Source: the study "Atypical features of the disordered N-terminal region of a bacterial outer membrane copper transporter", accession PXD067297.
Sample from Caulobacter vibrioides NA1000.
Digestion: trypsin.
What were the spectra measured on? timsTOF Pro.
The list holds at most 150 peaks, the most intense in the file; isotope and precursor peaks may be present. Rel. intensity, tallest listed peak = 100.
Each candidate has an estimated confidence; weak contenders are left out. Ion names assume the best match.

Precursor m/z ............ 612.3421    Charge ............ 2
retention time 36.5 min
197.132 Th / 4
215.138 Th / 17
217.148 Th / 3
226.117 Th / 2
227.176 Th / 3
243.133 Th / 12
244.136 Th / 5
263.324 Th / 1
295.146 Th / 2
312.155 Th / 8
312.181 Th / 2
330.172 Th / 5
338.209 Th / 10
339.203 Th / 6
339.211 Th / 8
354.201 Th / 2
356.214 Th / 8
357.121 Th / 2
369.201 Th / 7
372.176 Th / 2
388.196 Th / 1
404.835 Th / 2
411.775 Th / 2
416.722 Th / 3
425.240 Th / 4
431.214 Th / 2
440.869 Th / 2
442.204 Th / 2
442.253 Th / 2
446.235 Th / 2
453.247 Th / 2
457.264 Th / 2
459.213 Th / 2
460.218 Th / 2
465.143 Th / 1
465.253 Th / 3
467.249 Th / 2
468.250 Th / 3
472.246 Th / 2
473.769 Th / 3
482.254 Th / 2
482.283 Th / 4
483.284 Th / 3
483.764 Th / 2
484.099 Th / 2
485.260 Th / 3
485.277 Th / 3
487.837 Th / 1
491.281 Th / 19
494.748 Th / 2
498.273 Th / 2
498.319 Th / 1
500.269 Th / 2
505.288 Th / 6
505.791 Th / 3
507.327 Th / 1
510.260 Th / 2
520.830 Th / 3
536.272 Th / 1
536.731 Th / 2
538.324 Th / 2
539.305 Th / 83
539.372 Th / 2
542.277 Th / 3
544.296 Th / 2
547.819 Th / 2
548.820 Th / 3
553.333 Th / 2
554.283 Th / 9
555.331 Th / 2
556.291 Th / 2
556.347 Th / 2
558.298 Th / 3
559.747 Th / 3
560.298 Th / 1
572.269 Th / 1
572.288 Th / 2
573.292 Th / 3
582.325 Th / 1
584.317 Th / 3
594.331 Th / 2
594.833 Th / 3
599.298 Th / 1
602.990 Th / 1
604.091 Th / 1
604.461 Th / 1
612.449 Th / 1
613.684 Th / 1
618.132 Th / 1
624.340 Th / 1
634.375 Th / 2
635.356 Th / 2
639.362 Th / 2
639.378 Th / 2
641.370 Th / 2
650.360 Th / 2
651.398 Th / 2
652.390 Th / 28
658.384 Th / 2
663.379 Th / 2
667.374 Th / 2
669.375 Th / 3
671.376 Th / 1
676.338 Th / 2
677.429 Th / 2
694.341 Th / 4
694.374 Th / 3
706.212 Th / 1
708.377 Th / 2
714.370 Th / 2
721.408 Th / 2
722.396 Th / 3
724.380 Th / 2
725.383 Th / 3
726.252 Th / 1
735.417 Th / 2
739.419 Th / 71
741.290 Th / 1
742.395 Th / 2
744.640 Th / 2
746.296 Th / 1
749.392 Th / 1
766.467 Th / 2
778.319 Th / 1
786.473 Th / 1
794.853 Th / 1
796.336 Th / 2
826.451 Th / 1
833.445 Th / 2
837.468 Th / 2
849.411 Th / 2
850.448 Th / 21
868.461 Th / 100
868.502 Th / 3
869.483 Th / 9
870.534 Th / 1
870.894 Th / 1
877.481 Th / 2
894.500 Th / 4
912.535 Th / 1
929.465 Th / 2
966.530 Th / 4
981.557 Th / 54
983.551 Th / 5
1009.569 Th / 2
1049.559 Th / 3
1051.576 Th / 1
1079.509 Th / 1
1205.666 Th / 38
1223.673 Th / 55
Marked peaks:
312.181: y2 +HR
369.201: y3 +G
482.283: y4 +L
539.305: y5 +G
652.390: y6 +L
739.419: y7 +S
868.461: y8 +E
981.557: y9 +L
491.281: y9²⁺
547.819: y10²⁺ +L
243.133: b2 +EL
356.214: b3 +L
485.260: b4 +E
572.288: b5 +S
742.395: b7 +LG
1049.559: b10 +LGH
295.146: y2-NH3
465.253: y4-NH3
635.356: y6-NH3
721.408: y7-H2O
722.396: y7-NH3
850.448: y8-H2O
338.209: b3-H2O
467.249: b4-H2O
554.283: b5-H2O
667.374: b6-H2O
724.380: b7-H2O
837.468: b8-H2O
894.500: b9-H2O
215.138: a2
457.264: a4
544.296: a5
1223.673: precursor
227.176: internal-LL
Proposed peptide: ELLESLGLGHR, probability 99%
Protein match: Lipoprotein-releasing system ATP-binding protein LolD 2 (lolD2, Q9A6Z7)
Protein's organism: Caulobacter vibrioides
Observed mass: 1222.670 Da
Stretches of unproven order: none